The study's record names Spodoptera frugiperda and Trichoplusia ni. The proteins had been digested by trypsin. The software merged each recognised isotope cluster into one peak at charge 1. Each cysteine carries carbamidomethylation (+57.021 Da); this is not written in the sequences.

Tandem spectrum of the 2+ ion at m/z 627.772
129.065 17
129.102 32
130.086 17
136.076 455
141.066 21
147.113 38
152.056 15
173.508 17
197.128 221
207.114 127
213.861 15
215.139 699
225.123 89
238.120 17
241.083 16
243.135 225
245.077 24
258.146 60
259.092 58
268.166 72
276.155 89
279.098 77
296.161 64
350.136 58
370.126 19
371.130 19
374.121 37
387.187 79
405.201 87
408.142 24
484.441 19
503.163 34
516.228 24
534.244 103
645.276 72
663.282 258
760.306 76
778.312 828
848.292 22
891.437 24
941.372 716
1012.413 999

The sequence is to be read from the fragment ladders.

The precursor ion (m/z 627.772, charge 2+) has a neutral mass of 1253.529 Da.

y series, read from the C-terminus, beginning at water plus a proton (19.018):
y1 147.113: +128.095 = K
y2 276.155: +129.042 = E
y3 405.201: +129.046 = E
y4 534.244: +129.043 = E
y5 663.282: +129.038 = E
y6 778.312: +115.030 = D
y7 941.372: +163.060 = Y
y8 1012.413: +71.041 = A
Last y -> MH+ (whole peptide): 242.12 = tentatively E + L/I, or K + N, order unknown

Sequence with mass gaps: [242.12 Da]AYDEEEEK.

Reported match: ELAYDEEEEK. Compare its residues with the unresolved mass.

242.12 Da is EL, whose residues add up to 242.127.
The peptide's calculated mass is 1253.530 Da.

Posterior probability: 0.99
Annotated peaks: {"y1+": 147.113, "y2+": 276.155, "y3+": 405.201, "y4+": 534.244, "y5+": 663.282, "y6+": 778.312, "y7+": 941.372, "y8+": 1012.413, "b2+": 243.135, "y1-H2O+": 129.102, "y1-NH3+": 130.086, "y2-H2O+": 258.146, "y3-H2O+": 387.187, "y4-H2O+": 516.228, "y5-H2O+": 645.276, "y6-H2O+": 760.306, "b2-H2O+": 225.123, "b3-H2O+": 296.161, "a2+": 215.139, "int(EE-H2O)": 241.083, "int(DE)": 245.077, "int(EE)": 259.092, "int(YD)": 279.098, "int(AYD)": 350.136, "int(DEE)": 374.121, "int(YDE)": 408.142, "int(DEEE)": 503.163, "immonium Y": 136.076}